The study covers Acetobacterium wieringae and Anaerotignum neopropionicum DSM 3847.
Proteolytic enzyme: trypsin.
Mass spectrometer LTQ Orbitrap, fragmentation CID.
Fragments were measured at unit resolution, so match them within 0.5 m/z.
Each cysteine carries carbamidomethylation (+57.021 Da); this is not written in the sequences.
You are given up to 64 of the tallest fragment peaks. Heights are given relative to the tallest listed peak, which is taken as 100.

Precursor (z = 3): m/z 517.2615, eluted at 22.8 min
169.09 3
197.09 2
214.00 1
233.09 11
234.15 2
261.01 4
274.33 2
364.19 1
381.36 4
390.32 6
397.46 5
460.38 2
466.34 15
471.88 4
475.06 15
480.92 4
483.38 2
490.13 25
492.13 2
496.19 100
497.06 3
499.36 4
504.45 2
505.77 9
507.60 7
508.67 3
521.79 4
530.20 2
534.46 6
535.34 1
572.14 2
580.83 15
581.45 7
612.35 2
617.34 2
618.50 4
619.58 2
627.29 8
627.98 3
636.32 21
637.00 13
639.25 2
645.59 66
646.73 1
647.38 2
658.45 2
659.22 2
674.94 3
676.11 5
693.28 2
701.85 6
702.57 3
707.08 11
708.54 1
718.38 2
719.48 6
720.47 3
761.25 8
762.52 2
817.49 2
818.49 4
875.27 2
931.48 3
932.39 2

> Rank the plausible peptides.
M[Oxidation]IETQGLNIHYSK [high]

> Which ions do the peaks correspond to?
- a2, 233.09
- b2, 261.01
- y6++, 381.36
- b3, 390.32
- y8++, 466.34
- y4, 534.46
- y4 isotope, 535.34
- y10++, 580.83
- y11-H2O++, 636.32
- y11++, 645.59
- y5, 647.38
- y12++, 701.85
- y8, 931.48
- y8 isotope, 932.39